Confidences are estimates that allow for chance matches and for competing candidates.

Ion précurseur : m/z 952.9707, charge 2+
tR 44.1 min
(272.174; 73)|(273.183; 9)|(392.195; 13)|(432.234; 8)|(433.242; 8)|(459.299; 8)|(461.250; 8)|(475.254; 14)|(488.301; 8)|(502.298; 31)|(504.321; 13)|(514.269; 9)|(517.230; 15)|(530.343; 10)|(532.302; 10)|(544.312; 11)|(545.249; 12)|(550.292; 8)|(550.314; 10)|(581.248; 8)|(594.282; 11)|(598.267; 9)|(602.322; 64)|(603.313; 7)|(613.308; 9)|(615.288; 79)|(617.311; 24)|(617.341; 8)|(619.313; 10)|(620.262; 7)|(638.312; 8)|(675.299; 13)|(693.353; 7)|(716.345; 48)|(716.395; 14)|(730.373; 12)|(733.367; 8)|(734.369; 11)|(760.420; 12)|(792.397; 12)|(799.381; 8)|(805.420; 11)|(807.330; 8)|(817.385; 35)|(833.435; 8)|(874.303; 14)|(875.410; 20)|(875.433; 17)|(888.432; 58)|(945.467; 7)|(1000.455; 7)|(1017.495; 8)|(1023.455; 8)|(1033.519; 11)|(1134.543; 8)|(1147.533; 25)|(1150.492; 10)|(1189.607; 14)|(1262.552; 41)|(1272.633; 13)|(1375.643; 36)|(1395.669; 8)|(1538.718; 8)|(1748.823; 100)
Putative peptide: GVPLYLDMQATTPMDPR
Probability: 99%
Mods: none
Formula: C83H133N21O26S2
Theoretical neutral mass: 1903.9172 Da
Error: +5.1 ppm
Matched intensity: 55%
Backbone bonds with an ion: 10 of 16
Fragment assignments: 272.174: y_2, 598.267: y_5-NH3, 602.322: int PLYLD, 615.288: y_5, 716.345: y_6, 733.367: int PLYLDM, 799.381: y_7-H2O, 817.385: y_7, 888.432: y_8, 1017.495: b_9, 1147.533: y_10, 1189.607: b_11, 1262.552: y_11, 1272.633: b_12-H2O, 1375.643: y_12, 1538.718: y_13, 1748.823: y_15

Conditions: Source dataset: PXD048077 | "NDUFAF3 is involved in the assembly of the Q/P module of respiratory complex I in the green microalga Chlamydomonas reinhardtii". The biological material was derived from Chlamydomonas reinhardtii. Conditions of this sample: material: purified mitochondria; extract: immunoprecipitation eluate. Protein digestion was performed with trypsin. The data come from Q Exactive.